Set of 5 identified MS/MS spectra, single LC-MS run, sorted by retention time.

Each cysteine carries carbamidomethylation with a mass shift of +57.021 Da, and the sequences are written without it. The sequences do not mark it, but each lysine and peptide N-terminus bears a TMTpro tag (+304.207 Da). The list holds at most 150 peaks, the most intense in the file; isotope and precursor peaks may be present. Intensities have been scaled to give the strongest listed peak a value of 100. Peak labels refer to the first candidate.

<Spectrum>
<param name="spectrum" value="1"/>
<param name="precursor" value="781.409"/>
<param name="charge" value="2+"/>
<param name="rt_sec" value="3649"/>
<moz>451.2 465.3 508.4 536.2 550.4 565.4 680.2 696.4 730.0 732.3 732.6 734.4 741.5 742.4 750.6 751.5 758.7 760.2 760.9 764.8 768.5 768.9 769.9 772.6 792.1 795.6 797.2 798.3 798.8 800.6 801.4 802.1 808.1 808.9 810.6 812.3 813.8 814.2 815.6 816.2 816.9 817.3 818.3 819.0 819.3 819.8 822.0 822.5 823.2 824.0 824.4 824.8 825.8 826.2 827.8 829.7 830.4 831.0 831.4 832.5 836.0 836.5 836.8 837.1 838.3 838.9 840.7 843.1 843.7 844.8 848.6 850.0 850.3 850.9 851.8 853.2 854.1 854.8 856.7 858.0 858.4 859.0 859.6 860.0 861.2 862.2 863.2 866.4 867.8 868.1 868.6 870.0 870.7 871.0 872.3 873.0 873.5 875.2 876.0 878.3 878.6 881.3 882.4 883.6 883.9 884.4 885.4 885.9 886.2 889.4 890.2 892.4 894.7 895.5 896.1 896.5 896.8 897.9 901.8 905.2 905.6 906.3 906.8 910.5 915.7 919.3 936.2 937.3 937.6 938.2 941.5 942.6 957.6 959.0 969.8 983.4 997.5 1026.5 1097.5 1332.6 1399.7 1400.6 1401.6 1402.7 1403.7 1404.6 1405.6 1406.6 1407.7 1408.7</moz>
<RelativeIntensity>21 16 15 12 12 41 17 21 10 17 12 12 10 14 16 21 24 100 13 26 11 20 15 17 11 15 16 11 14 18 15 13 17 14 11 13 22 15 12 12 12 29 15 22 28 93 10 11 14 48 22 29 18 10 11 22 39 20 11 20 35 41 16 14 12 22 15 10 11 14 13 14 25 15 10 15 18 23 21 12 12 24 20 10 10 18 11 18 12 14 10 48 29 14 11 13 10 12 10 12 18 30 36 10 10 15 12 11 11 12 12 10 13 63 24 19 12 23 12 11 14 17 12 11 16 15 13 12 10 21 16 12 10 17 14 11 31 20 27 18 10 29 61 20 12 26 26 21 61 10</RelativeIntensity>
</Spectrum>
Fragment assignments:
y1 +K 451.2
y7 997.5
b2 +ME 565.4
b3 or y4 680.2
y6 or b5 882.4
precursor-H2O++ 772.6
Plausible peptides: {"MEDSDSAAK": "90%"}

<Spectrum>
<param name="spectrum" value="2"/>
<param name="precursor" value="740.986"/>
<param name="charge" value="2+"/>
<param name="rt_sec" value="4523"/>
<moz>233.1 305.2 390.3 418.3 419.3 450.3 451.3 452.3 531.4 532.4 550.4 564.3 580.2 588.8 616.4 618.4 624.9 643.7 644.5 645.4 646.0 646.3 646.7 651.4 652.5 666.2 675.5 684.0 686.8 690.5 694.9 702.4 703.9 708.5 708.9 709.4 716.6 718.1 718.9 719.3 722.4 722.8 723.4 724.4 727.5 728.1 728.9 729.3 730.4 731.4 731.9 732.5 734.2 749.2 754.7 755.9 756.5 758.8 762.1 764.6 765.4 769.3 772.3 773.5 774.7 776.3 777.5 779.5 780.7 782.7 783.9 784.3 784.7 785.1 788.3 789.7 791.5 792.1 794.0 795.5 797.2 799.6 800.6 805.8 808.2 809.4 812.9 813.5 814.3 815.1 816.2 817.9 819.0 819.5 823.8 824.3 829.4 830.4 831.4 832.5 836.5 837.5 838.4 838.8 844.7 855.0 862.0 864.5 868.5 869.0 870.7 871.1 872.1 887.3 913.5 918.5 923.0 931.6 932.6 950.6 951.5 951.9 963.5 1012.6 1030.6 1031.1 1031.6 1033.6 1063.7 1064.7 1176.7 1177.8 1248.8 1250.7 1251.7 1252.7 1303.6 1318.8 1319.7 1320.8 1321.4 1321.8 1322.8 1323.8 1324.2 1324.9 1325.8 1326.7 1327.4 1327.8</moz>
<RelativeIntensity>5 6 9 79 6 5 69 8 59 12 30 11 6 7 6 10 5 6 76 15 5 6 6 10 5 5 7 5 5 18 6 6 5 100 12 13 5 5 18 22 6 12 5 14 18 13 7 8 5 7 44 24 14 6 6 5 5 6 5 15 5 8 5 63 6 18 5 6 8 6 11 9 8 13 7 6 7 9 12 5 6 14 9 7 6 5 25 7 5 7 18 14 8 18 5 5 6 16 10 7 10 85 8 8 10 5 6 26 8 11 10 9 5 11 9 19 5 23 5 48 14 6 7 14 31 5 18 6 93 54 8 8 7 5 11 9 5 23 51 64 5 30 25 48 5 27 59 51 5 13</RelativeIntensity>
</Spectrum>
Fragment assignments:
y1 +K 451.3
y2 +V 550.4
y3 +T 651.4
y4 +G 708.5
y5 +E 837.5
y6 +I 950.6
y7 +L 1063.7
b1 +I 418.3
b2 +L 531.4
b3 +I 644.5
b4 +E 773.5
b5 +G 830.4
b6 +T 931.6
b7 +V 1030.6
y4-H2O 690.5
y5-H2O 819.5
b6-H2O 913.5
b7-H2O 1012.6
a1 390.3
a3 616.4
precursor-H2O++ 731.9
y1 isotope 452.3
b3 isotope 645.4
y3 isotope 652.5
b5 isotope 831.4
y5 isotope 838.4
y6 isotope 951.5
y7 isotope 1064.7
Plausible peptides: {"ILIEGTVK": "99%"}

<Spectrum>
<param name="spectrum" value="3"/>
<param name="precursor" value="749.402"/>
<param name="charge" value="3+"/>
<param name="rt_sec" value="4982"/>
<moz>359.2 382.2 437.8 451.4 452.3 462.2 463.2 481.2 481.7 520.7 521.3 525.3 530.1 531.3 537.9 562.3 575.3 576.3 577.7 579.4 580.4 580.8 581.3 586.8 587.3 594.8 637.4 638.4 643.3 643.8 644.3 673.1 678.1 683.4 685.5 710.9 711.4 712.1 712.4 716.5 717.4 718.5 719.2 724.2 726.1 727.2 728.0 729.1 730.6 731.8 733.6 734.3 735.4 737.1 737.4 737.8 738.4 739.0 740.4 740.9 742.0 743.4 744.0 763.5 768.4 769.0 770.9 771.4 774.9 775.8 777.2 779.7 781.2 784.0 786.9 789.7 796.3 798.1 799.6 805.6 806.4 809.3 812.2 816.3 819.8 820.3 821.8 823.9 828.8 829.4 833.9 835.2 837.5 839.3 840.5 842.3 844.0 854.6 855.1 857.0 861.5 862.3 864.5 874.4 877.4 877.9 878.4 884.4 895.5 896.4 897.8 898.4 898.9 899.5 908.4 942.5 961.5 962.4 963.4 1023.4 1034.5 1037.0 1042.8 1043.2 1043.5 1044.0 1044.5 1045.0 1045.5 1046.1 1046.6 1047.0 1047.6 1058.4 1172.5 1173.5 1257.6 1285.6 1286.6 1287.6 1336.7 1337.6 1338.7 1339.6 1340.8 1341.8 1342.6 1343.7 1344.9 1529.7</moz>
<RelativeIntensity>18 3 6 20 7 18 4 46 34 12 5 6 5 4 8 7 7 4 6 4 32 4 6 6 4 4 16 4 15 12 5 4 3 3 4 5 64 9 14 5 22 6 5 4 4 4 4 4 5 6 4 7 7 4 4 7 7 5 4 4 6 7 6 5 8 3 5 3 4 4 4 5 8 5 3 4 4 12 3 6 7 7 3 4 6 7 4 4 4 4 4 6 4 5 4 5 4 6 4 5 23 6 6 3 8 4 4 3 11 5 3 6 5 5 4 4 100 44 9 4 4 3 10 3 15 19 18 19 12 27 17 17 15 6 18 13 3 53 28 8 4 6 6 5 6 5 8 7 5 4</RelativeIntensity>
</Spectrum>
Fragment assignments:
y1 +K 451.4
y2 +E 580.4
y3 +H 717.4
y4 +F 864.5
y5 +P 961.5
y5++ 481.2
y10++ 768.4
y11++ +W 861.5
b2 +GY 525.3
b3 +W 711.4
b5 +PS 895.5
b6 +Y 1058.4
b7 +N 1172.5
b8 +I 1285.6
b8++ 643.3
b10 +PF 1529.7
b6-H2O++ 520.7
y3++ or y6+++ 359.2
y1 isotope 452.3
y3 isotope 718.5
b5 isotope 896.4
y5 isotope 962.4
b7 isotope 1173.5
b8 isotope 1286.6
Plausible peptides: {"GYWPSYNIPFHEK": "99%"}

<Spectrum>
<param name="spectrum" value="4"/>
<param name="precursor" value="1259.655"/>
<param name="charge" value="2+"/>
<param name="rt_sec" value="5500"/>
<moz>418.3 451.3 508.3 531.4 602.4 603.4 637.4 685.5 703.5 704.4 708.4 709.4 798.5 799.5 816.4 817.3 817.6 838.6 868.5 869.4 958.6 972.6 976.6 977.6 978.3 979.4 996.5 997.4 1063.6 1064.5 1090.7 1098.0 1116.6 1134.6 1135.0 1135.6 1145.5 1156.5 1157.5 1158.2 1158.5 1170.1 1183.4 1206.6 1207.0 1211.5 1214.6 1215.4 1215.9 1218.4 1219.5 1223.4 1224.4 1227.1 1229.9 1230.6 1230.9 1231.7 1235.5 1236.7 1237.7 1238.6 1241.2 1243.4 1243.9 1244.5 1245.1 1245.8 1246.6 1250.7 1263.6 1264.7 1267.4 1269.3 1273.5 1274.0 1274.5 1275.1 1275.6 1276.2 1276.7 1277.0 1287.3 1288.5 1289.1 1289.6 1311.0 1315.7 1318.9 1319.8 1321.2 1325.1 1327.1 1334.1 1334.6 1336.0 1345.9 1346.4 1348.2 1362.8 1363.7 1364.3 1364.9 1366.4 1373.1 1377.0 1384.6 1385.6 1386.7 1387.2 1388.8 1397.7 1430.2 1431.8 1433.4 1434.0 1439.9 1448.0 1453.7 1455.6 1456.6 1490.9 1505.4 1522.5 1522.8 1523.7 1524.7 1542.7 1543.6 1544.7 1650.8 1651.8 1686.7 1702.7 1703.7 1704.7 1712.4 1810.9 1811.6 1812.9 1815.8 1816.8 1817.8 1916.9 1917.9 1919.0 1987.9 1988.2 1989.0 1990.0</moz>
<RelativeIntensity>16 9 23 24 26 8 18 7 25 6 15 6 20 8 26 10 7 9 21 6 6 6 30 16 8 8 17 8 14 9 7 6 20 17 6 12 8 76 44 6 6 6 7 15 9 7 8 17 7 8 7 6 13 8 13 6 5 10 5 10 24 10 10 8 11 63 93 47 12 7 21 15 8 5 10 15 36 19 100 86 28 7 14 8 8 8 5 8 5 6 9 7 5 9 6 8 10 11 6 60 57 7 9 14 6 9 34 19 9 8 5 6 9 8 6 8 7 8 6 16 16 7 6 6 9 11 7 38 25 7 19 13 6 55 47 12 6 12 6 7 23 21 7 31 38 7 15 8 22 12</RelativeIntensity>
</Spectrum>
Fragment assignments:
y1 +K 451.3
y2 +G 508.3
y3 +E 637.4
y4 +A 708.4
y5 +C 868.5
y6 +Q 996.5
y7 +C 1156.5
y9 +EV 1384.6
y10 +A 1455.6
y11 +S 1542.7
y12 +C 1702.7
y13 +L 1815.8
y14 +T 1916.9
y15 +A 1987.9
b1 +L 418.3
b2 +L 531.4
b3 +A 602.4
b4 +T 703.5
b5 +L 816.4
b6 +C 976.6
b7 +S 1063.6
b8 +A 1134.6
b9 +E 1263.6
b10 +V 1362.8
b11 +C 1522.8
b12 +Q 1650.8
b13 +C 1810.9
y6-NH3 979.4
b4-H2O 685.5
b5-H2O 798.5
b6-H2O 958.6
b8-H2O 1116.6
precursor-H2O++ 1250.7
b3 isotope 603.4
b4 isotope 704.4
y4 isotope 709.4
b5-H2O isotope 799.5
b5 isotope 817.3
y5 isotope 869.4
b6 isotope 977.6
y6 isotope 997.4
b7 isotope 1064.5
y7 isotope 1157.5
b9 isotope 1264.7
b10 isotope 1363.7
y9 isotope 1385.6
y10 isotope 1456.6
y11 isotope 1543.6
b12 isotope 1651.8
y12 isotope 1703.7
y13 isotope 1816.8
y14 isotope 1917.9
Plausible peptides: {"LLATLCSAEVCQCAEGK": "99%"}

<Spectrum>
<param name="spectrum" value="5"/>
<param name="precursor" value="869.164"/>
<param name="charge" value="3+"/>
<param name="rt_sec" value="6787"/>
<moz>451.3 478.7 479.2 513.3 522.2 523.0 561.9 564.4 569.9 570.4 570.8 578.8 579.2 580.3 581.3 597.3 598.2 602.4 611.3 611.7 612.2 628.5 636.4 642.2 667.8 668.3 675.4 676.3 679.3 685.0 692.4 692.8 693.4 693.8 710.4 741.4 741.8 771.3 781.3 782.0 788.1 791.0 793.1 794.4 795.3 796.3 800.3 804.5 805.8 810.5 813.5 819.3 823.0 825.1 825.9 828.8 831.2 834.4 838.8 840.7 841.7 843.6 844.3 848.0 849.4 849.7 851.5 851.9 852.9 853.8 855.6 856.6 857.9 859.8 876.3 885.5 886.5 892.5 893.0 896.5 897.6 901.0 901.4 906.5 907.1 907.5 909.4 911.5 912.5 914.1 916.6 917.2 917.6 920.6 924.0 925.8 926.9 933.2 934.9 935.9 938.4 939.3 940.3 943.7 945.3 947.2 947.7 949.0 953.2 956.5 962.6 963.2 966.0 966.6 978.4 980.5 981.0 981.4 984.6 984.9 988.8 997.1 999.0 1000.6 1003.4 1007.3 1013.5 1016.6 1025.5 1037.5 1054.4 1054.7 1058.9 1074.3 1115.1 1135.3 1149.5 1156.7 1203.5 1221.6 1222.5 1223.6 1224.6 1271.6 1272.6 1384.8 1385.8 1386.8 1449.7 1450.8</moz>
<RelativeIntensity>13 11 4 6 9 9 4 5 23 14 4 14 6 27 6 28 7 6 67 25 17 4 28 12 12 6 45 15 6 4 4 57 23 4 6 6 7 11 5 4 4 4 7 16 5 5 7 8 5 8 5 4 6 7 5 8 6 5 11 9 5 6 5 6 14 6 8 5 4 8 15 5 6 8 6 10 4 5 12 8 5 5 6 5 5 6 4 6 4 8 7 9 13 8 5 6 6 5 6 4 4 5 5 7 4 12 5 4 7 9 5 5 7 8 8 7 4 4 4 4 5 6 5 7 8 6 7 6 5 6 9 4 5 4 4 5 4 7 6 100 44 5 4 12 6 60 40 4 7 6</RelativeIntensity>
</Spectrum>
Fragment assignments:
y1 +K 451.3
y2 +E 580.3
y3 +V 679.3
y4 +D 794.4
y5 +W 980.5
y6 +G 1037.5
y8 +PS 1221.6
y8++ 611.3
y9++ +I 667.8
y10 +D 1449.7
y14++ 917.6
b4 675.4
b6 +PI 885.5
b7 +A 956.5
b9 +SI 1156.7
b9++ 578.8
b10 +D 1271.6
b10++ 636.4
b11 +I 1384.8
b11++ 692.8
b9-H2O++ 569.9
b14-H2O++ 804.5
y2 isotope 581.3
b4 isotope 676.3
y4 isotope 795.3
b6 isotope 886.5
y8 isotope 1222.5
b10 isotope 1272.6
b11 isotope 1385.8
y10 isotope 1450.8
Plausible peptides: {"GLTVPIASIDIPSGWDVEK": "99%"}

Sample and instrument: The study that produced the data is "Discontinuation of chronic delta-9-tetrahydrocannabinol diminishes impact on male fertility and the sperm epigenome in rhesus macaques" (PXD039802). The material is from Macaca mulatta. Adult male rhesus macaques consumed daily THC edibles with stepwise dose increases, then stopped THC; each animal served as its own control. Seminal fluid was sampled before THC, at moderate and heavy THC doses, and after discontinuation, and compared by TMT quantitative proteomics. Recorded for this sample: run type: fraction series; material: seminal fluid; mixed conditions: pre-THC, moderate THC, heavy THC and post-discontinuation samples plus pooled reference. Proteolysis: trypsin. Source instrument: Orbitrap Fusion. Fragment tolerance: 0.5 m/z.